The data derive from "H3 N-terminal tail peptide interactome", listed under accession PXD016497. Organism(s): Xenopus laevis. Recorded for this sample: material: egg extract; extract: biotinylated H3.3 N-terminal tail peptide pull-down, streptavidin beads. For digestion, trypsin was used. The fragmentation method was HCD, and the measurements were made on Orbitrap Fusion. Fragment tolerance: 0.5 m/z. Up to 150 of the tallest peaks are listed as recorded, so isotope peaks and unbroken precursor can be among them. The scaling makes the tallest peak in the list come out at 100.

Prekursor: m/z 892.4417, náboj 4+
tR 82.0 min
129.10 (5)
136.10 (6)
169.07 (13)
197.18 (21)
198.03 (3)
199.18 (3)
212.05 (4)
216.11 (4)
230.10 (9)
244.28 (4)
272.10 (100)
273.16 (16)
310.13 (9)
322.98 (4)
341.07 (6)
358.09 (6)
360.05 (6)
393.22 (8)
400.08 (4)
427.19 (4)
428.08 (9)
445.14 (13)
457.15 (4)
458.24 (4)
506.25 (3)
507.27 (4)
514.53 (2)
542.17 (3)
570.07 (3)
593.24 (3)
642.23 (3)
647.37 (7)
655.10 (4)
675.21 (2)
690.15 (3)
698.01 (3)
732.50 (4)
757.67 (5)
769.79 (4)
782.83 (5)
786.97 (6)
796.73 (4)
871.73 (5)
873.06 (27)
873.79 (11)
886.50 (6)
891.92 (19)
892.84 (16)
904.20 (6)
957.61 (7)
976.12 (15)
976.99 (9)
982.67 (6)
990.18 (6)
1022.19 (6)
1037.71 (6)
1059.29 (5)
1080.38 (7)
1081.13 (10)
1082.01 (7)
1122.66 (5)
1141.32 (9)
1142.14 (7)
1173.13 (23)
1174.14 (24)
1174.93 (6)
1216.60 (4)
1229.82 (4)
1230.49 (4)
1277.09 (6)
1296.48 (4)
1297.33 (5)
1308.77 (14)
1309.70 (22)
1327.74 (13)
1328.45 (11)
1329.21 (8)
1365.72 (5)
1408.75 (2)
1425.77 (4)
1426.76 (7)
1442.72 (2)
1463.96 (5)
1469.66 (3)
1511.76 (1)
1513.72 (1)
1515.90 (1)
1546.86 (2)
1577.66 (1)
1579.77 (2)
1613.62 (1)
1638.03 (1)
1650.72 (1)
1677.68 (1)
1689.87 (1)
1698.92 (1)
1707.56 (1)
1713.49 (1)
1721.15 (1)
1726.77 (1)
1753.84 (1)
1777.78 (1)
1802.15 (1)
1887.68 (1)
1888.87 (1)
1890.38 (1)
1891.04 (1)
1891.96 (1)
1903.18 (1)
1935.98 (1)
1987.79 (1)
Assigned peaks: 136.10 (immonium Y), 212.05 (b2-18), 230.10 (b2), 272.10 (y2), 341.07 (b3-17), 358.09 (b3), 427.19 (b4-18), 428.08 (b4-17), 445.14 (b4), 542.17 (b5), 647.37 (y5), 782.83 (y13(2+)), 873.06 (y22(3+)), 976.12 (y25(3+)), 982.67 (y16(2+)), 1122.66 (b20(2+)), 1308.77 (y22(2+))
Assignment: DNQSPVPVIPPM[+15.9949]DPVDRQIEFMPTKAPYDPR at M+1, 0.85 / another sequence or form, 0.15
Modified residues: oxidation on M12
Intensity explained: 33%
Bonds covered: 11 of 30
Protein match: acetyl-CoA carboxylase (LOC108715603, A0A1L8HZX3)
Taxon: Xenopus laevis
Precursor neutral mass: 3565.738 Da (M+1 peak)
Residues whose order the peaks leave open: D1-N2, P7-I9, P10-V15, D16-Q18, I19-E20, F21-A26, P27-D29, P30-R31